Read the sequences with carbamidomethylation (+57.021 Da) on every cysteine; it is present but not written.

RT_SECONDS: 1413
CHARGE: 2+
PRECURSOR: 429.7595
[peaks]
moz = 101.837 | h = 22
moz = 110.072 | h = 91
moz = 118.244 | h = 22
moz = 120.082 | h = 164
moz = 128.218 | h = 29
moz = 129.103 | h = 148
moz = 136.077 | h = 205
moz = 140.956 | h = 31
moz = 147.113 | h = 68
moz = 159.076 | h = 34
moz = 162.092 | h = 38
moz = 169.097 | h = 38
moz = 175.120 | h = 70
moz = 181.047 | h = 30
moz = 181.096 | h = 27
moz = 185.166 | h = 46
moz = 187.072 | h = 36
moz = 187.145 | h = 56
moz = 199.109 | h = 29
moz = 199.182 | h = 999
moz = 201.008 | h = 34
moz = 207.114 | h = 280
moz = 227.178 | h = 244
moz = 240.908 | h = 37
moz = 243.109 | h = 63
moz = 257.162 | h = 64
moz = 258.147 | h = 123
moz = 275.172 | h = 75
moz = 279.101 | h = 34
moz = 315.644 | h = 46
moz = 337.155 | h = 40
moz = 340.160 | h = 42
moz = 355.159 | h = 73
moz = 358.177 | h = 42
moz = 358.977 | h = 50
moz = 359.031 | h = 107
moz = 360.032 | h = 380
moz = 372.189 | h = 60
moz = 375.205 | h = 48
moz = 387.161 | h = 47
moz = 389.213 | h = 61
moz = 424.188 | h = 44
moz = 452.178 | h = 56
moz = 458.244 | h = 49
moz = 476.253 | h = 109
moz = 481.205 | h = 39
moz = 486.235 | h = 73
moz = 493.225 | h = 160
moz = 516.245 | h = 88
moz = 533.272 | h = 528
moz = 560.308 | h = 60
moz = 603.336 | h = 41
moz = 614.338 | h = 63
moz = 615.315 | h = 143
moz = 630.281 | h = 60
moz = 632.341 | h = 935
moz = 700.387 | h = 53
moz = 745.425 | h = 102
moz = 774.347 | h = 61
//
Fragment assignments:
* 147.113 = y1
* 275.172 = y2
* 389.213 = y3
* 476.253 = y4
* 533.272 = y5
* 632.341 = y6
* 745.425 = y7
* 227.178 = b2
* 129.103 = y1-H2O
* 257.162 = y2-H2O
* 258.147 = y2-NH3
* 372.189 = y3-NH3
* 458.244 = y4-H2O
* 516.245 = y5-NH3
* 614.338 = y6-H2O
* 615.315 = y6-NH3
* 199.182 = a2
* 243.109 = internal NQ
* 358.177 = internal VGSN
Assignment: LIVGSNQK (99%)
Mods: none | Formula: C37H67N11O12 | Calculated monoisotopic mass: 857.4971 Da | Error: +8.6 ppm | Intensity explained: 58% | Bonds covered: 7 of 7 | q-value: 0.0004

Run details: The protein sample was treated with trypsin for digestion. The measurements used Orbitrap Fusion Lumos as the mass spectrometer and HCD for fragmentation.